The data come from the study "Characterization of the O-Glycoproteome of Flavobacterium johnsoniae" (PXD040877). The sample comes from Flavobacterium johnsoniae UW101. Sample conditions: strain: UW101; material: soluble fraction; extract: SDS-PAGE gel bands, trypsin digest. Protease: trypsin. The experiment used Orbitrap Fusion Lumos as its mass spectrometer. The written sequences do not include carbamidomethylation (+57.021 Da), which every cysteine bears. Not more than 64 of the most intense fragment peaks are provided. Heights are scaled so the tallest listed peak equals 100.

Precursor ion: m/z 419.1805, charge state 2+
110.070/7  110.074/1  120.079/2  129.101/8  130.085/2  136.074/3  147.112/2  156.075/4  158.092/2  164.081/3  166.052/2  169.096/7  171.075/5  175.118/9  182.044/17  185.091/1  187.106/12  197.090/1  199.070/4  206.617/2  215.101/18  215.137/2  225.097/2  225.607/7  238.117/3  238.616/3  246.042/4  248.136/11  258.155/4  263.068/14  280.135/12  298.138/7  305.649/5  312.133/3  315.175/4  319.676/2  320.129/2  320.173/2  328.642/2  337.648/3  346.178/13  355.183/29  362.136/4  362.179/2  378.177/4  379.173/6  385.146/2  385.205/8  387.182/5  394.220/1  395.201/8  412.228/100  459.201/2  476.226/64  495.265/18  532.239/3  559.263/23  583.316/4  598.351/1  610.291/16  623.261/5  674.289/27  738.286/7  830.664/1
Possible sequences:
#1 VDM(+15.99)PGM(+15.99)R	99%
Modifications: oxidation on M3 and oxidation on M6; Elemental formula: C32H56N10O12S2; Calculated mass: 836.3521 Da; Error: -6.7 ppm; Matched intensity: 57%; Bonds covered: 5 of 6; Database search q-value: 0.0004; Protein: ATP synthase subunit beta (atpD, A5FLS1); Position in protein: 227-233; Protein's organism: Flavobacterium johnsoniae; Observed mass: 836.346 Da; Residues the ladder does not order: G5-M6
Identified fragments:
412.228	y4-CH4SO+
476.226	y4+
674.289	y6-CH4SO+
559.263	y5-CH4SO+
215.101	b2+
187.106	a2+
280.135	y5-CH4SO++
175.118	y1+
298.138	b3-CH4SO+
738.286	y6+
379.173	y3+
387.182	precursor-CH4SO++
623.261	y5+
315.175	y3-CH4SO+
362.136	b3+
258.155	y2-CH4SO+
238.616	y4++
312.133	y5++
459.201	y4-NH3+
206.617	y4-CH4SO++
158.092	y1-NH3+
197.090	b2-H2O+